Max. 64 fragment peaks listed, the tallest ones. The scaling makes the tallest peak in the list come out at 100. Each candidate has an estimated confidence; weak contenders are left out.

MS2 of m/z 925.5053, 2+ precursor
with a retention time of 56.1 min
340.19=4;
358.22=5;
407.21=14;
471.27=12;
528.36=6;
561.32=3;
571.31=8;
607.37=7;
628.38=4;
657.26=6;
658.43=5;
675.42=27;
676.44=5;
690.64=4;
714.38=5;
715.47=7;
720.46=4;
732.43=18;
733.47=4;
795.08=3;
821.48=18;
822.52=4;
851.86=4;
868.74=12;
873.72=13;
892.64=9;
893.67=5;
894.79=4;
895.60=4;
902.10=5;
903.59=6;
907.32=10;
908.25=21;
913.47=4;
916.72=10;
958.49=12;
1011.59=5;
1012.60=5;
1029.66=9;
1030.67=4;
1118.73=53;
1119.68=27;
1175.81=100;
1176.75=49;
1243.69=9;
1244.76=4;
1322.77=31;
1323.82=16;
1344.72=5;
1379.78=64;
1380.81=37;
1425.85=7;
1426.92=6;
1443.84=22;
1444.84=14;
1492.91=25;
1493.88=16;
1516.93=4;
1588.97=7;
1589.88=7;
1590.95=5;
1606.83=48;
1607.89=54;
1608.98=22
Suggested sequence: NKDLGFGPSITLTVYPK (confidence 99%)
Monoisotopic mass: 1848.9985 Da
Precursor mass error: -1.4 ppm
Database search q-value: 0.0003
Neutral mass: 1848.996 Da
Order not shown by the fragments: P8-I10, P16-K17
Identified fragments:
- 340.19: b3-H2O
- 358.22: b3
- 407.21: y3
- 471.27: b4
- 528.36: b5
- 607.37: y5
- 657.26: b6-H2O
- 675.42: b6
- 676.44: b6 isotope
- 690.64: y13(2+)
- 714.38: b7-H2O
- 715.47: b7-NH3
- 720.46: y6
- 732.43: b7
- 733.47: b7 isotope
- 821.48: y7
- 822.52: y7 isotope
- 868.74: y16(2+)
- 916.72: prec-H2O(2+)
- 1011.59: b10-H2O
- 1029.66: b10
- 1030.67: b10 isotope
- 1118.73: y10
- 1119.68: y10 isotope
- 1175.81: y11
- 1176.75: y11 isotope
- 1243.69: b12
- 1244.76: b12 isotope
- 1322.77: y12
- 1323.82: y12 isotope
- 1344.72: b13
- 1379.78: y13
- 1380.81: y13 isotope
- 1425.85: b14-H2O
- 1443.84: b14
- 1444.84: b14 isotope
- 1492.91: y14
- 1493.88: y14 isotope
- 1588.97: b15-H2O
- 1606.83: b15
- 1607.89: y15
- 1608.98: y15 isotope

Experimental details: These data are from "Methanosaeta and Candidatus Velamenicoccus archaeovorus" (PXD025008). Conditions of this sample: run type: fraction series; organism: Methanosaeta and Candidatus Velamenicoccus archaeovorus (enrichment culture); material: cells; medium: methanogenic medium with limonene as carbon source; extract: 10 000 S pellet (10kS cells); fraction: gel slice 10. Enzyme: trypsin. Instrument = LTQ Orbitrap Velos; fragmentation = CID. MS2 resolution: low (0.5 m/z tolerance).